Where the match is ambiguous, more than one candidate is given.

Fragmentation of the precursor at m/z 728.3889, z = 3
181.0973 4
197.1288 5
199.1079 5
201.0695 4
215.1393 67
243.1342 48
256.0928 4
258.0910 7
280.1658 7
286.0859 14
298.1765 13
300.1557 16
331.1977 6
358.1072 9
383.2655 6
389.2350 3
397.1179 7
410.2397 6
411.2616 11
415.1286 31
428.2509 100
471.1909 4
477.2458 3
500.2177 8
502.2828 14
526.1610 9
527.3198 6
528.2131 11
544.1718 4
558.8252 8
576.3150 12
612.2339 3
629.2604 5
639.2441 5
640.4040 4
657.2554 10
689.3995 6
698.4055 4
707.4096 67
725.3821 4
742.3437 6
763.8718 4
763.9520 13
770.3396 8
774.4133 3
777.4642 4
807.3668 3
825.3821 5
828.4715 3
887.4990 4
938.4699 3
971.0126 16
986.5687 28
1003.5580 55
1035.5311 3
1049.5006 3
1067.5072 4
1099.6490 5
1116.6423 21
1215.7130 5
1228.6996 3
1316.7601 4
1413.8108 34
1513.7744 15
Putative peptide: LEGC[Nethylmaleimide]ELPTVLPEHLVPPSK, high
Modifications: N-ethylmaleimide on C4
Formula: C99H159N23O30S
Monoisotopic mass: 2182.1344 Da
Intensity explained: 87%
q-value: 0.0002
Identified fragments:
181.0973 4 int PT-H2O
197.1288 5 int VP
199.1079 5 int PT
201.0695 4 none
215.1393 67 a2+
243.1342 48 b2+
256.0928 4 none
258.0910 7 int GC[Nethylmaleimide]-CO
280.1658 7 int PTV-H2O
286.0859 14 int GC[Nethylmaleimide]
298.1765 13 int PTV
300.1557 16 b3+
331.1977 6 y3+
358.1072 9 int C[Nethylmaleimide]E
383.2655 6 none
389.2350 3 y7++
397.1179 7 int EGC[Nethylmaleimide]-H2O
410.2397 6 y4-H2O+
411.2616 11 int LPTV
415.1286 31 int EGC[Nethylmaleimide]
428.2509 100 y4+
471.1909 4 int C[Nethylmaleimide]EL
477.2458 3 int LPEH
500.2177 8 a4+
502.2828 14 y9++
526.1610 9 none
527.3198 6 y5+
528.2131 11 b4+
544.1718 4 int EGC[Nethylmaleimide]E
558.8252 8 y10++
576.3150 12 int PEHLV
612.2339 3 none
629.2604 5 a5+
639.2441 5 b5-H2O+
640.4040 4 y6+
657.2554 10 b5+
689.3995 6 none
698.4055 4 y13-H2O++
707.4096 67 y13++
725.3821 4 none
742.3437 6 a6+
763.8718 4 none
763.9520 13 y14++
770.3396 8 b6+
774.4133 3 none
777.4642 4 y7+
807.3668 3 none
825.3821 5 none
828.4715 3 y15++
887.4990 4 none
938.4699 3 none
971.0126 16 y17++
986.5687 28 none
1003.5580 55 y9+
1035.5311 3 y18++
1049.5006 3 b9-H2O+
1067.5072 4 b9+
1099.6490 5 none
1116.6423 21 y10+
1215.7130 5 y11+
1228.6996 3 none
1316.7601 4 y12+
1413.8108 34 y13+
1513.7744 15 none

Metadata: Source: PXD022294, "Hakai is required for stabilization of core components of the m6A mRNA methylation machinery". The origin of the sample is Drosophila melanogaster. Sample details: strain: S2R+; material: cells; silac mix: Hakai knockdown (heavy) vs lacZ control knockdown (light), forward. Digestion: trypsin. Note that the data were acquired on Q Exactive Plus with HCD fragmentation.